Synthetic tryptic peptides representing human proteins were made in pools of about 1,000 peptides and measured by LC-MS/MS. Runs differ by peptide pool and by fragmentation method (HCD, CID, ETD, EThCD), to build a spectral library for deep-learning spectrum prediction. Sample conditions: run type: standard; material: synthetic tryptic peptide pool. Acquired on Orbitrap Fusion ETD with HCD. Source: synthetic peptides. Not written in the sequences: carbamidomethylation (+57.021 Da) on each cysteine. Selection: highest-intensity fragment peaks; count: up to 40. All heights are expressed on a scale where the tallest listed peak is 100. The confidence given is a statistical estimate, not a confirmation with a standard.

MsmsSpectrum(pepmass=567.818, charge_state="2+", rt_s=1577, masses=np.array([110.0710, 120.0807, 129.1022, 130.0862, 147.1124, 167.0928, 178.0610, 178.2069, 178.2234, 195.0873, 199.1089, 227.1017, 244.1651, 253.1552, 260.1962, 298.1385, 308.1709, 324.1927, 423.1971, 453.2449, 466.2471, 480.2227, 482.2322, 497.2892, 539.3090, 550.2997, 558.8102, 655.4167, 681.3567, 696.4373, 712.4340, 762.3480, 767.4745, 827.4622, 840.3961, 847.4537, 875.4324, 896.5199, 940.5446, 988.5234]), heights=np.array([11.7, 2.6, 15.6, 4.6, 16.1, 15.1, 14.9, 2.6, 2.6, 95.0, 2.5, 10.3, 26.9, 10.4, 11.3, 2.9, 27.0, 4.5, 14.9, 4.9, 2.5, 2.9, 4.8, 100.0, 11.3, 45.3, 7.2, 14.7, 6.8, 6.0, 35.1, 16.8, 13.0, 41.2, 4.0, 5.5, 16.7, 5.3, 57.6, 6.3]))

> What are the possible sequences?
GHLDGPGGAILK
Posterior probability: 0.99
Other contenders: -

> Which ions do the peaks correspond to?
195.0873 -> b2 | 940.5446 -> y10 | 827.4622 -> y9 | 712.4340 -> y8 | 308.1709 -> b3 | 762.3480 -> b9 | 875.4324 -> b10 | 147.1124 -> y1 | 129.1022 -> y1-H2O | 167.0928 -> a2 | 423.1971 -> b4 | 655.4167 -> y7 | 110.0710 -> imm. H | 539.3090 -> y11++ | 260.1962 -> y2 | 558.8102 -> parent-H2O++ | 988.5234 -> b11 | 130.0862 -> y1-NH3 | 480.2227 -> b5

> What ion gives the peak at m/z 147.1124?
Ion y1 is the peak at m/z 147.1124: the last residue (K), charge 1+.